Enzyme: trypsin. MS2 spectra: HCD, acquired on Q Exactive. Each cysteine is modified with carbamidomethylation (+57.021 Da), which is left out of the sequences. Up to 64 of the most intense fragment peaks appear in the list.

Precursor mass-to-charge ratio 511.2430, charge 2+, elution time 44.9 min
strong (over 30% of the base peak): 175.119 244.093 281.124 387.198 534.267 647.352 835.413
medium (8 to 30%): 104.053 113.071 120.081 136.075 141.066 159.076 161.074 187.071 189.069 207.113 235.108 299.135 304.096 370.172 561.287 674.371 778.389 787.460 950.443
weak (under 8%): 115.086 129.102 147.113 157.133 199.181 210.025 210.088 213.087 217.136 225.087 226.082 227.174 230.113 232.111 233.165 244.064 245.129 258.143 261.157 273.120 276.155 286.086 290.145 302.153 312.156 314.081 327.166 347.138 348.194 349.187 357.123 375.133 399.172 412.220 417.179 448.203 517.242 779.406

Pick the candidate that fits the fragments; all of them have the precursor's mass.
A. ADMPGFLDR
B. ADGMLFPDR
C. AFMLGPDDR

Result: B, ADGMLFPDR. Matching b and y ions: 5 for A, 11 for B and 3 for C.

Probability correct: 99%
Fragment ions:
immonium M: 104.053
immonium F: 120.081
a2: 159.076
int GM-CO: 161.074
y1: 175.119
b2: 187.071
int GM: 189.069
int PD: 213.087
b3-H2O: 226.082
b3: 244.093
int FP: 245.129
y2-NH3: 273.120
y2: 290.145
int GML: 302.153
int DGM: 304.096
a4: 347.138
b4-H2O: 357.123
y3-NH3: 370.172
b4: 375.133
y3: 387.198
int DGML: 417.179
y4-NH3: 517.242
y4: 534.267
y5: 647.352
y6: 778.389
y7: 835.413
y8: 950.443